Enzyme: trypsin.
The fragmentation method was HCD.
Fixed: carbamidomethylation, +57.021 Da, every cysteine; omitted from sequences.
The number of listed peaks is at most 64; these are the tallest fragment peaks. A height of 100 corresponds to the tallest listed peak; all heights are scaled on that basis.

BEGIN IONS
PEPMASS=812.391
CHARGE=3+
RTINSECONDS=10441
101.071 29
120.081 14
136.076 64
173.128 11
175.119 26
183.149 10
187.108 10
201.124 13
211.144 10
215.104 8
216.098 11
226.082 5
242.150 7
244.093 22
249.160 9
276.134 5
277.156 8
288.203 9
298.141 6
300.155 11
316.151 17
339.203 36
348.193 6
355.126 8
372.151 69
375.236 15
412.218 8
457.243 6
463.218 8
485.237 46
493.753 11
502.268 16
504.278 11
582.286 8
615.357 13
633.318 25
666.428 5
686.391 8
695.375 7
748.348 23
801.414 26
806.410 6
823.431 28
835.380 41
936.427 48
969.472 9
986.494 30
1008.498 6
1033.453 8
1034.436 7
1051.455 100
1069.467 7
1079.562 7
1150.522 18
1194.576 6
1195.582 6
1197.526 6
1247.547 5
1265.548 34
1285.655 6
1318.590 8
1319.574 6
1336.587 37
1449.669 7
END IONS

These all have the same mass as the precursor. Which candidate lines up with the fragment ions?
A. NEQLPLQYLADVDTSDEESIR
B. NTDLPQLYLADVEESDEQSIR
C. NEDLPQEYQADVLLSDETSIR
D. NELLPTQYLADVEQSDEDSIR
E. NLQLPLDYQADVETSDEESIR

Candidate A, NEQLPLQYLADVDTSDEESIR. Tally of matched b and y ions: 20 for A, 4 for B, 4 for C, 4 for D and 8 for E.

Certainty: very high, 99%
Peak assignments: {"1051.46": "y9+", "372.15": "b3+", "136.08": "Y immonium", "936.43": "y8+", "485.24": "b4+", "835.38": "y7+", "1336.59": "y12+", "339.20": "internal QLP", "1265.55": "y11+", "986.49": "b8+", "101.07": "Q immonium", "823.43": "b7+", "175.12": "y1+", "633.32": "y5+", "748.35": "y6+", "244.09": "b2+", "1150.52": "y10+", "316.15": "internal VDT", "502.27": "internal PLQY", "375.24": "y3+", "201.12": "internal SI", "216.10": "a2+", "300.16": "internal LAD", "504.28": "y4+", "173.13": "internal SI-CO", "187.11": "internal DV-CO", "183.15": "internal LP-CO", "211.14": "internal LP", "288.20": "y2+", "969.47": "b8-NH3+", "249.16": "internal YL-CO", "277.16": "internal YL", "1033.45": "y9-H2O+", "215.10": "internal DV", "463.22": "internal YLAD", "582.29": "b5+", "355.13": "b3-NH3+", "686.39": "internal PLQYLA", "1034.44": "y9-NH3+", "695.38": "b6+", "1449.67": "y13+", "242.15": "internal QL", "298.14": "internal VDT-H2O", "806.41": "b7-NH3+", "457.24": "a4+", "348.19": "internal YLA", "1247.55": "y11-H2O+", "226.08": "b2-H2O+"}